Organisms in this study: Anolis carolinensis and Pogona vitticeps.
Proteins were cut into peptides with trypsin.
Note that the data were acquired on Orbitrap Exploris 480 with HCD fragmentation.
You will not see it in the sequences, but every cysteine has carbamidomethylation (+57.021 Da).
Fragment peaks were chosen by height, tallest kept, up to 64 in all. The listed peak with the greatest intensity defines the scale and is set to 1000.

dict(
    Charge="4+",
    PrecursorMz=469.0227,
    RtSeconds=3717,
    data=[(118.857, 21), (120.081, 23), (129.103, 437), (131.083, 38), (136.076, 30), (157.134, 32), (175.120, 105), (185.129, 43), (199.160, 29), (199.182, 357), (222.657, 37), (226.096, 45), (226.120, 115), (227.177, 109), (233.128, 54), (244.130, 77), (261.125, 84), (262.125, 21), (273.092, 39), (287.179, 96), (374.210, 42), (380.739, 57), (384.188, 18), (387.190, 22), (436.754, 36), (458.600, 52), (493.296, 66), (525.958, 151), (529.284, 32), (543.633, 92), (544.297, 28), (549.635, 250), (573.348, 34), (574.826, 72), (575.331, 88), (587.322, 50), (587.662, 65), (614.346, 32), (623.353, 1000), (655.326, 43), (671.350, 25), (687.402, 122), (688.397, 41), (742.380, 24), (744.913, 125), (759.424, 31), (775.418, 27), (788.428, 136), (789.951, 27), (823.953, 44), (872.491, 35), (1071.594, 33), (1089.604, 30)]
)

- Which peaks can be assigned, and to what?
  y10++ (623.353), a2 (199.182), y14+++ (549.635), y13+++ (525.958), y13++ (788.428), y12++ (744.913), y11++ (687.402), b2 (227.177), y1 (175.120), y4++ (287.179), y9++ 13C (575.331), int(PY) (261.125), int(DK) (244.130), y9++ (574.826), y8++ (493.296), int(PY-CO) (233.128), y11+++ (458.600), y14++ (823.953), int(LA) (185.129), int(PYI) (374.210), y3++ (222.657), y7++ (436.754), y7 (872.491), y4 (573.348), y10-H2O++ (614.346), int(LA-CO) (157.134), y6 (759.424), Y immonium (136.076), y5-NH3 (671.350), y6-NH3 (742.380), int(LASD) (387.190)

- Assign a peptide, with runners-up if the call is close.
  ILASDKPYILADELRR 0.99

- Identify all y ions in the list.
  y1, y3, y4, y6, y7, y8, y9, y10, y11, y12, y13 and y14.

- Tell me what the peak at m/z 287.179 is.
  m/z: 287.179 | Ion: y4++ | Description: the last 4 residues (ELRR), charge 2+